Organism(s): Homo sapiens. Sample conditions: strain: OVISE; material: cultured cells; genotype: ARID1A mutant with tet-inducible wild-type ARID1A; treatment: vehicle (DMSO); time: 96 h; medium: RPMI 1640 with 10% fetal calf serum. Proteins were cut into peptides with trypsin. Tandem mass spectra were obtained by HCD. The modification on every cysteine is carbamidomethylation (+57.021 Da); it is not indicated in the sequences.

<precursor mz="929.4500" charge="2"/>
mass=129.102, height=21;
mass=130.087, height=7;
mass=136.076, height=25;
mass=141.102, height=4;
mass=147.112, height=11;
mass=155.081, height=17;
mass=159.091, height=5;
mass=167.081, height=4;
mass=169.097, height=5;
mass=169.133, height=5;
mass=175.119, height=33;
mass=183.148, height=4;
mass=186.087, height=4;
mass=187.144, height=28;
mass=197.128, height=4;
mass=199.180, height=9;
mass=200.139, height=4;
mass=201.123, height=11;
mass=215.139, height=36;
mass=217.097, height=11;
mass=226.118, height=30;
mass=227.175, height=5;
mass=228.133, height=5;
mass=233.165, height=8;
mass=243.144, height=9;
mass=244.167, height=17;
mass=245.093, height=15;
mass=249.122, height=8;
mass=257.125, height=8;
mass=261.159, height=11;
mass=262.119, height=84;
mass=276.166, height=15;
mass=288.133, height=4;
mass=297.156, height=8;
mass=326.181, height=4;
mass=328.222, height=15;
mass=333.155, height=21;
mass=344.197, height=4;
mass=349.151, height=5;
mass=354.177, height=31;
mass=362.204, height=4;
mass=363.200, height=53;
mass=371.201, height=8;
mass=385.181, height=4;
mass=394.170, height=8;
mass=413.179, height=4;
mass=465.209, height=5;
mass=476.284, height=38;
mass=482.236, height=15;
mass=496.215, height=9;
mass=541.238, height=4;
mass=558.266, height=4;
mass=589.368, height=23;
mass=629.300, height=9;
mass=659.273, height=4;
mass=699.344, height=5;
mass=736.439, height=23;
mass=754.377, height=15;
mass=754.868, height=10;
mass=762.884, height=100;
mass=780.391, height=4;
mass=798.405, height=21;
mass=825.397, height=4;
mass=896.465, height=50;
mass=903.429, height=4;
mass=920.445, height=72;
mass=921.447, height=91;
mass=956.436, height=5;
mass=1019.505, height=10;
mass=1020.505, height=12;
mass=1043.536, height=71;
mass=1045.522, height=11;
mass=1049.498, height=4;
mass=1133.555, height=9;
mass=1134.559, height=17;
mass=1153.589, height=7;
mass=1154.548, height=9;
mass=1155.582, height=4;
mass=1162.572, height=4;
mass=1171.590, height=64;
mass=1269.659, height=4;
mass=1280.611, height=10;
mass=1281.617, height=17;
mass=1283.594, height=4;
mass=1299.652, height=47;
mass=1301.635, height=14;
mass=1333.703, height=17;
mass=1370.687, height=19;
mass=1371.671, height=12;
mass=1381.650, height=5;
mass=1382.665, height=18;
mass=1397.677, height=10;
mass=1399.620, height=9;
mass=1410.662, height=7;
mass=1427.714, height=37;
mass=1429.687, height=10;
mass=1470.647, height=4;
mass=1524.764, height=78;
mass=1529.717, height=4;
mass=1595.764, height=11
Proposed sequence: FNAPGAQQFCFLLSTR picked at isotope +1, probability 0.90
Modifications: only the fixed ones
Elemental formula: C84H125N23O23S
Calculated mass: 1855.9039 Da
Bonds covered: 14 of 15
Neutral mass: 1856.885 Da (M+1 peak)
What each peak is:
ion	m/z
y13++	762.884
b2	262.119
y13	1524.764
parent-NH3++	920.445
y8	1043.536
y9	1171.590
y3	363.200
y7	896.465
y10	1299.652
y4	476.284
y12	1427.714
y1	175.119
PGAQ internal	354.177
APG internal	226.118
y6	736.439
y5	589.368
b3	333.155
y14++	798.405
y11	1370.687
b12 isotope	1382.665
PG internal	155.081
y2	276.166
PGAQQ internal	482.236
y13-NH3++	754.377
b2-NH3	245.093
LS internal	201.123
FL internal	261.159
LL-CO internal	199.180
PGAQQF internal	629.300
QQ internal	257.125
FL-CO internal	233.165
APGA internal	297.156
y9-H2O	1153.589
AP internal	169.097
LL internal	227.175
b12	1381.650
b4-NH3	413.179
AP-CO internal	141.102
b6	558.266
GAQQ internal	385.181
NA internal	186.087
b6-NH3	541.238